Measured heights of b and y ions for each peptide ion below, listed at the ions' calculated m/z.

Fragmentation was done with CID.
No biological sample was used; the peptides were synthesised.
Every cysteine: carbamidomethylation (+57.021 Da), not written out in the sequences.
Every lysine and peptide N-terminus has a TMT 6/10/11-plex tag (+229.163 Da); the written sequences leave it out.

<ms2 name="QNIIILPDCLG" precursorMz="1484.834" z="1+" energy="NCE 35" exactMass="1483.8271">
<peaks>
<ion mz="472.2717" intensity="10" ann="b2"/>
<ion mz="561.2337" intensity="2" ann="y5"/>
<ion mz="585.3558" intensity="24" ann="b3"/>
<ion mz="674.3178" intensity="2" ann="y6"/>
<ion mz="698.4398" intensity="45" ann="b4"/>
<ion mz="811.5239" intensity="73" ann="b5"/>
<ion mz="924.6080" intensity="100" ann="b6"/>
<ion mz="1136.6876" intensity="20" ann="b8"/>
<ion mz="1296.7184" intensity="6" ann="b9"/>
<ion mz="1409.8024" intensity="12" ann="b10"/>
</peaks>
</ms2>

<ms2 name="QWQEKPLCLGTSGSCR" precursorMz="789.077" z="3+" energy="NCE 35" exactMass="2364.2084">
<peaks>
<ion mz="335.1496" intensity="1" ann="y2"/>
<ion mz="358.2288" intensity="23" ann="b1"/>
<ion mz="479.2031" intensity="6" ann="y4"/>
<ion mz="499.2131" intensity="1" ann="y9^2"/>
<ion mz="544.3081" intensity="11" ann="b2"/>
<ion mz="566.2351" intensity="38" ann="y5"/>
<ion mz="579.8372" intensity="100" ann="b5^2"/>
<ion mz="604.2816" intensity="4" ann="y11^2"/>
<ion mz="628.3636" intensity="11" ann="b6^2"/>
<ion mz="667.2828" intensity="7" ann="y6"/>
<ion mz="672.3667" intensity="22" ann="b3"/>
<ion mz="684.9056" intensity="39" ann="b7^2"/>
<ion mz="724.3043" intensity="36" ann="y7"/>
<ion mz="764.9210" intensity="49" ann="b8^2"/>
<ion mz="782.9105" intensity="11" ann="y12^2"/>
<ion mz="801.4092" intensity="29" ann="b4"/>
<ion mz="821.4630" intensity="25" ann="b9^2"/>
<ion mz="837.3883" intensity="19" ann="y8"/>
<ion mz="847.4318" intensity="12" ann="y13^2"/>
<ion mz="849.9737" intensity="24" ann="b10^2"/>
<ion mz="900.4976" intensity="16" ann="b11^2"/>
<ion mz="911.4611" intensity="19" ann="y14^2"/>
<ion mz="944.0135" intensity="11" ann="b12^2"/>
<ion mz="972.5243" intensity="8" ann="b13^2"/>
<ion mz="997.4190" intensity="25" ann="y9"/>
<ion mz="1004.5007" intensity="80" ann="y15^2"/>
<ion mz="1016.0403" intensity="10" ann="b14^2"/>
<ion mz="1096.0557" intensity="35" ann="b15^2"/>
<ion mz="1110.5031" intensity="6" ann="y10"/>
<ion mz="1158.6671" intensity="9" ann="b5"/>
<ion mz="1207.5558" intensity="53" ann="y11"/>
<ion mz="1368.8040" intensity="3" ann="b7"/>
</peaks>
</ms2>

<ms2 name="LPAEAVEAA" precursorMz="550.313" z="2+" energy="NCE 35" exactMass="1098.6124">
<peaks>
<ion mz="290.1347" intensity="25" ann="y3"/>
<ion mz="343.2543" intensity="12" ann="b1"/>
<ion mz="511.3441" intensity="12" ann="b3"/>
<ion mz="640.3867" intensity="12" ann="b4"/>
<ion mz="711.4238" intensity="25" ann="b5"/>
<ion mz="810.4922" intensity="100" ann="b6"/>
<ion mz="939.5349" intensity="75" ann="b7"/>
</peaks>
</ms2>

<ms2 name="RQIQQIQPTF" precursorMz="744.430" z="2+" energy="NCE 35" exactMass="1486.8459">
<peaks>
<ion mz="267.1339" intensity="6" ann="y2"/>
<ion mz="364.1867" intensity="24" ann="y3"/>
<ion mz="386.2713" intensity="3" ann="b1"/>
<ion mz="442.2692" intensity="12" ann="b5^2"/>
<ion mz="492.2453" intensity="4" ann="y4"/>
<ion mz="498.8112" intensity="16" ann="b6^2"/>
<ion mz="514.3299" intensity="2" ann="b2"/>
<ion mz="562.8405" intensity="100" ann="b7^2"/>
<ion mz="611.3669" intensity="8" ann="b8^2"/>
<ion mz="627.4139" intensity="5" ann="b3"/>
<ion mz="661.8907" intensity="31" ann="b9^2"/>
<ion mz="755.4725" intensity="7" ann="b4"/>
<ion mz="883.5311" intensity="8" ann="b5"/>
<ion mz="996.6152" intensity="29" ann="b6"/>
<ion mz="1124.6737" intensity="83" ann="b7"/>
</peaks>
</ms2>

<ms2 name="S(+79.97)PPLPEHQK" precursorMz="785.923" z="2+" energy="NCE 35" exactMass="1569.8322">
<peaks>
<ion mz="376.2757" intensity="7" ann="y1"/>
<ion mz="385.7216" intensity="1" ann="y4^2"/>
<ion mz="397.1686" intensity="42" ann="b1"/>
<ion mz="494.2213" intensity="2" ann="b2"/>
<ion mz="504.3343" intensity="6" ann="y2"/>
<ion mz="534.2598" intensity="1" ann="b7^2"/>
<ion mz="539.3163" intensity="1" ann="y7^2"/>
<ion mz="587.8427" intensity="26" ann="y8^2"/>
<ion mz="598.2891" intensity="12" ann="b8^2"/>
<ion mz="641.3932" intensity="10" ann="y3"/>
<ion mz="704.3582" intensity="12" ann="b4"/>
<ion mz="770.4358" intensity="1" ann="y4"/>
<ion mz="867.4886" intensity="25" ann="y5"/>
<ion mz="930.4535" intensity="5" ann="b6"/>
<ion mz="1067.5125" intensity="2" ann="b7"/>
<ion mz="1077.6254" intensity="4" ann="y7"/>
<ion mz="1174.6782" intensity="100" ann="y8"/>
<ion mz="1195.5710" intensity="3" ann="b8"/>
</peaks>
</ms2>

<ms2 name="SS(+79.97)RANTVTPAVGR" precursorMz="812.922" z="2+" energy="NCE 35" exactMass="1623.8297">
<peaks>
<ion mz="232.1404" intensity="2" ann="y2"/>
<ion mz="300.6768" intensity="1" ann="y6^2"/>
<ion mz="317.2022" intensity="4" ann="b1"/>
<ion mz="331.2088" intensity="5" ann="y3"/>
<ion mz="350.2110" intensity="3" ann="y7^2"/>
<ion mz="402.2459" intensity="4" ann="y4"/>
<ion mz="457.7563" intensity="1" ann="y9^2"/>
<ion mz="484.2006" intensity="5" ann="b2"/>
<ion mz="493.2749" intensity="3" ann="y10^2"/>
<ion mz="499.2987" intensity="100" ann="y5"/>
<ion mz="513.2526" intensity="6" ann="b7^2"/>
<ion mz="571.3254" intensity="28" ann="y11^2"/>
<ion mz="600.3464" intensity="54" ann="y6"/>
<ion mz="612.3028" intensity="6" ann="b9^2"/>
<ion mz="640.3017" intensity="19" ann="b3"/>
<ion mz="647.8214" intensity="20" ann="b10^2"/>
<ion mz="654.8246" intensity="4" ann="y12^2"/>
<ion mz="697.3555" intensity="18" ann="b11^2"/>
<ion mz="699.4148" intensity="36" ann="y7"/>
<ion mz="711.3388" intensity="10" ann="b4"/>
<ion mz="725.8663" intensity="25" ann="b12^2"/>
<ion mz="800.4625" intensity="20" ann="y8"/>
<ion mz="825.3818" intensity="5" ann="b5"/>
<ion mz="914.5054" intensity="14" ann="y9"/>
<ion mz="926.4294" intensity="3" ann="b6"/>
<ion mz="985.5425" intensity="40" ann="y10"/>
<ion mz="1025.4978" intensity="22" ann="b7"/>
<ion mz="1126.5455" intensity="13" ann="b8"/>
<ion mz="1141.6437" intensity="18" ann="y11"/>
<ion mz="1223.5983" intensity="2" ann="b9"/>
<ion mz="1294.6354" intensity="4" ann="b10"/>
<ion mz="1308.6420" intensity="2" ann="y12"/>
<ion mz="1393.7039" intensity="13" ann="b11"/>
<ion mz="1450.7252" intensity="10" ann="b12"/>
</peaks>
</ms2>

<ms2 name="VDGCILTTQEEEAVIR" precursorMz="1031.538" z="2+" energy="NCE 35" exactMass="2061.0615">
<peaks>
<ion mz="329.2386" intensity="8" ann="b1"/>
<ion mz="387.2714" intensity="4" ann="y3"/>
<ion mz="444.2656" intensity="81" ann="b2"/>
<ion mz="458.3085" intensity="21" ann="y4"/>
<ion mz="487.2511" intensity="3" ann="y8^2"/>
<ion mz="501.2870" intensity="11" ann="b3"/>
<ion mz="587.3511" intensity="22" ann="y5"/>
<ion mz="588.2988" intensity="6" ann="y10^2"/>
<ion mz="644.8408" intensity="5" ann="y11^2"/>
<ion mz="661.3177" intensity="52" ann="b4"/>
<ion mz="701.3828" intensity="12" ann="y12^2"/>
<ion mz="716.3937" intensity="29" ann="y6"/>
<ion mz="774.4017" intensity="59" ann="b5"/>
<ion mz="781.3981" intensity="12" ann="y13^2"/>
<ion mz="845.4363" intensity="19" ann="y7"/>
<ion mz="867.4224" intensity="4" ann="y15^2"/>
<ion mz="887.4858" intensity="75" ann="b6"/>
<ion mz="973.4949" intensity="16" ann="y8"/>
<ion mz="988.5335" intensity="48" ann="b7"/>
<ion mz="1074.5426" intensity="37" ann="y9"/>
<ion mz="1089.5812" intensity="16" ann="b8"/>
<ion mz="1175.5902" intensity="65" ann="y10"/>
<ion mz="1217.6398" intensity="20" ann="b9"/>
<ion mz="1288.6743" intensity="59" ann="y11"/>
<ion mz="1346.6824" intensity="23" ann="b10"/>
<ion mz="1401.7584" intensity="19" ann="y12"/>
<ion mz="1475.7250" intensity="17" ann="b11"/>
<ion mz="1561.7891" intensity="8" ann="y13"/>
<ion mz="1604.7676" intensity="17" ann="b12"/>
<ion mz="1618.8105" intensity="100" ann="y14"/>
<ion mz="1675.8047" intensity="9" ann="b13"/>
<ion mz="1733.8374" intensity="33" ann="y15"/>
<ion mz="1774.8730" intensity="13" ann="b14"/>
<ion mz="1887.9572" intensity="18" ann="b15"/>
</peaks>
</ms2>

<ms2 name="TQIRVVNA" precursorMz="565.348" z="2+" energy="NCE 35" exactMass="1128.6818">
<peaks>
<ion mz="204.0979" intensity="12" ann="y2"/>
<ion mz="303.1663" intensity="12" ann="y3"/>
<ion mz="331.2179" intensity="23" ann="b1"/>
<ion mz="336.2136" intensity="1" ann="y6^2"/>
<ion mz="364.7345" intensity="83" ann="b4^2"/>
<ion mz="400.2429" intensity="25" ann="y7^2"/>
<ion mz="402.2347" intensity="3" ann="y4"/>
<ion mz="414.2687" intensity="35" ann="b5^2"/>
<ion mz="459.2765" intensity="74" ann="b2"/>
<ion mz="463.8029" intensity="83" ann="b6^2"/>
<ion mz="520.8243" intensity="100" ann="b7^2"/>
<ion mz="558.3358" intensity="15" ann="y5"/>
<ion mz="572.3605" intensity="24" ann="b3"/>
<ion mz="671.4199" intensity="23" ann="y6"/>
<ion mz="728.4617" intensity="9" ann="b4"/>
<ion mz="799.4785" intensity="45" ann="y7"/>
<ion mz="827.5300" intensity="5" ann="b5"/>
<ion mz="926.5984" intensity="15" ann="b6"/>
</peaks>
</ms2>

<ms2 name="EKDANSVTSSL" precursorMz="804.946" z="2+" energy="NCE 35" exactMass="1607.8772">
<peaks>
<ion mz="359.2128" intensity="5" ann="b1"/>
<ion mz="407.2137" intensity="3" ann="y4"/>
<ion mz="506.2820" intensity="1" ann="y5"/>
<ion mz="508.7925" intensity="19" ann="b5^2"/>
<ion mz="552.3085" intensity="55" ann="b6^2"/>
<ion mz="593.3141" intensity="47" ann="y6"/>
<ion mz="601.8427" intensity="92" ann="b7^2"/>
<ion mz="625.8431" intensity="2" ann="y10^2"/>
<ion mz="652.3665" intensity="100" ann="b8^2"/>
<ion mz="695.8826" intensity="79" ann="b9^2"/>
<ion mz="707.3570" intensity="4" ann="y7"/>
<ion mz="716.4707" intensity="11" ann="b2"/>
<ion mz="739.3986" intensity="81" ann="b10^2"/>
<ion mz="778.3941" intensity="14" ann="y8"/>
<ion mz="831.4976" intensity="48" ann="b3"/>
<ion mz="902.5347" intensity="6" ann="b4"/>
<ion mz="1016.5777" intensity="9" ann="b5"/>
<ion mz="1103.6097" intensity="7" ann="b6"/>
<ion mz="1202.6781" intensity="15" ann="b7"/>
<ion mz="1250.6790" intensity="5" ann="y10"/>
<ion mz="1303.7258" intensity="2" ann="b8"/>
</peaks>
</ms2>

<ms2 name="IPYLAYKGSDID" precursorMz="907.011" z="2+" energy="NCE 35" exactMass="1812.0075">
<peaks>
<ion mz="343.2543" intensity="23" ann="b1"/>
<ion mz="513.7689" intensity="1" ann="y7^2"/>
<ion mz="549.2875" intensity="1" ann="y8^2"/>
<ion mz="603.3704" intensity="3" ann="b3"/>
<ion mz="605.8295" intensity="1" ann="y9^2"/>
<ion mz="654.4100" intensity="8" ann="b7^2"/>
<ion mz="682.9208" intensity="5" ann="b8^2"/>
<ion mz="687.3611" intensity="2" ann="y10^2"/>
<ion mz="716.4544" intensity="9" ann="b4"/>
<ion mz="726.4368" intensity="8" ann="b9^2"/>
<ion mz="735.8875" intensity="13" ann="y11^2"/>
<ion mz="783.9503" intensity="100" ann="b10^2"/>
<ion mz="787.4915" intensity="6" ann="b5"/>
<ion mz="840.4922" intensity="35" ann="b11^2"/>
<ion mz="863.4672" intensity="15" ann="y6"/>
<ion mz="950.5549" intensity="3" ann="b6"/>
<ion mz="1026.5305" intensity="8" ann="y7"/>
<ion mz="1097.5676" intensity="10" ann="y8"/>
<ion mz="1210.6517" intensity="5" ann="y9"/>
<ion mz="1373.7150" intensity="1" ann="y10"/>
<ion mz="1470.7678" intensity="61" ann="y11"/>
</peaks>
</ms2>